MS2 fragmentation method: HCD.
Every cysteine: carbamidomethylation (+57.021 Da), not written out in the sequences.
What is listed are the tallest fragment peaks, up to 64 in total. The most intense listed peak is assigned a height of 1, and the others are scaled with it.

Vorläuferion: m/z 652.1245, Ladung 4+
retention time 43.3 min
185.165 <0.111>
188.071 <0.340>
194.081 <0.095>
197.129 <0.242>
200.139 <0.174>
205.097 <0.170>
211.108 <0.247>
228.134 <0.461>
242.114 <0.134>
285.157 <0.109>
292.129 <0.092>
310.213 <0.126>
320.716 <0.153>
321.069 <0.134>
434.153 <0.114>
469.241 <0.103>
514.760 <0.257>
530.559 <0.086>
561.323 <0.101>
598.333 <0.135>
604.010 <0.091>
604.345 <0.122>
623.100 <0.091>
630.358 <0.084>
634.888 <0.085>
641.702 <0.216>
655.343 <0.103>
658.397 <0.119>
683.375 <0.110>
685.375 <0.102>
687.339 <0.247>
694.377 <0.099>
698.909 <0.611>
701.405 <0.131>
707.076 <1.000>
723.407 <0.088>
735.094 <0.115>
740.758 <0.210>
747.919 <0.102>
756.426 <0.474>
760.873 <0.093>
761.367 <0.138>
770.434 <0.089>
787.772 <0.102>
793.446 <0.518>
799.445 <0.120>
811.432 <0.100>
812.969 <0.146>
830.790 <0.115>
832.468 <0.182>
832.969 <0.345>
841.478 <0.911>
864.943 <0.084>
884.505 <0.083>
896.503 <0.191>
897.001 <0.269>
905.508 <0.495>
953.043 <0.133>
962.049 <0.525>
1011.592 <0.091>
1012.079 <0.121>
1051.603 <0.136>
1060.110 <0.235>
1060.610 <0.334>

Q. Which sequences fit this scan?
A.
#1 VQGTTPVLQGLN[Deamidated]GAVFRPEVPLRR (very high, 99%)

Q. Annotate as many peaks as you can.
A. 320.72 = y5(2+) | 634.89 = y10(2+) | 698.91 = y12(2+) | 756.43 = y13(2+) | 812.97 = y14(2+) | 841.48 = y15(2+) | 561.32 = y15(3+) | 905.51 = y16(2+) | 604.01 = y16(3+) | 962.05 = y17(2+) | 641.70 = y17(3+) | 1011.59 = y18(2+) | 1060.11 = y19(2+) | 707.08 = y19(3+) | 740.76 = y20(3+) | 793.45 = y22(3+) | 228.13 = b2 | 285.16 = b3 | 683.38 = b7 | 747.92 = y13-NH3(2+) | 832.47 = y15-H2O(2+) | 832.97 = y15-NH3(2+) | 896.50 = y16-H2O(2+) | 897.00 = y16-NH3(2+) | 953.04 = y17-H2O(2+) | 1051.60 = y19-NH3(2+) | 211.11 = b2-NH3 | 469.24 = b5-H2O | 200.14 = a2 | 197.13 = PV internal | 310.21 = PVL internal | 604.35 = y16(3+) M+1 | 1060.61 = y19(2+) M+1